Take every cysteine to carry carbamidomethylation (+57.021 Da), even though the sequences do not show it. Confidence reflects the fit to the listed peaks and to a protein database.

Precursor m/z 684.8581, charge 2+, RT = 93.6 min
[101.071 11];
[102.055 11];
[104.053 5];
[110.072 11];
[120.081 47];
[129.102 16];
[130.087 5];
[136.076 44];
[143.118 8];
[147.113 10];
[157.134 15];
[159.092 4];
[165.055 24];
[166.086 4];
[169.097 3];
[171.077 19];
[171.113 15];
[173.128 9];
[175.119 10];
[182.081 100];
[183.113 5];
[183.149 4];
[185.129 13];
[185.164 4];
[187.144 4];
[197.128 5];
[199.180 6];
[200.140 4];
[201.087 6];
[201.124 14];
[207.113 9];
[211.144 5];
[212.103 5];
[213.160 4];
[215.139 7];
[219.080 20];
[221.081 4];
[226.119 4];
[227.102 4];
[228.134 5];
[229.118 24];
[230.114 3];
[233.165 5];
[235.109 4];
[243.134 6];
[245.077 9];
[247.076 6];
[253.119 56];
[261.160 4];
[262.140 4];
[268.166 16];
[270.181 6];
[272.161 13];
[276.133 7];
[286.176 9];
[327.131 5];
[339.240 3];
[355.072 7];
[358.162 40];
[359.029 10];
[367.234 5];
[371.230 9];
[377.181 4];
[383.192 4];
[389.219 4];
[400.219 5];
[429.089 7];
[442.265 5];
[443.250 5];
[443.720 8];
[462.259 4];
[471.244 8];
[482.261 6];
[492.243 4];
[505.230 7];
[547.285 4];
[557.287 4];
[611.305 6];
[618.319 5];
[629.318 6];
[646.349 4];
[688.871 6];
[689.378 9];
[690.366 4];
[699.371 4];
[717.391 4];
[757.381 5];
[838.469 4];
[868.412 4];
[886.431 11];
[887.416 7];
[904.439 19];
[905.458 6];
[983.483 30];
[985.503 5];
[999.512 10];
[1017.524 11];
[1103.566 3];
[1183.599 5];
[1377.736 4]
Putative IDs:
1. LDEIFQTGLVAY (99%)
Mods: none
Chemical formula: C64H97N13O20
Precursor error: +3.2 ppm
Backbone bonds with an ion: 8 of 11
Residues the ladder does not order: L1-D2, Q6-G8
Fragment ions: immonium Q (101.071); immonium E (102.055); immonium F (120.081); immonium Y (136.076); y(1) (182.081); a(2) (201.124); b(2) (229.118); y(2)-H2O (235.109); y(2) (253.119); int(GLV) (270.181); int(TGL) (272.161); b(3) (358.162); int(TGLV) (371.230); int(FQT) (377.181); int(IFQ) (389.219); int(QTGL) (400.219); a(4) (443.250); b(4) (471.244); int(DEIF) (505.230); b(5) (618.319); b(8)-H2O (886.431); b(8)-NH3 (887.416); b(8) (904.439); b(9)-H2O (999.512); b(9) (1017.524)

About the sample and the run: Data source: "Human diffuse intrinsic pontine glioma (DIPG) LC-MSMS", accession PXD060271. Source organism: Homo sapiens. Protease used: trypsin. The fragmentation method was HCD, and the measurements were made on Q Exactive HF.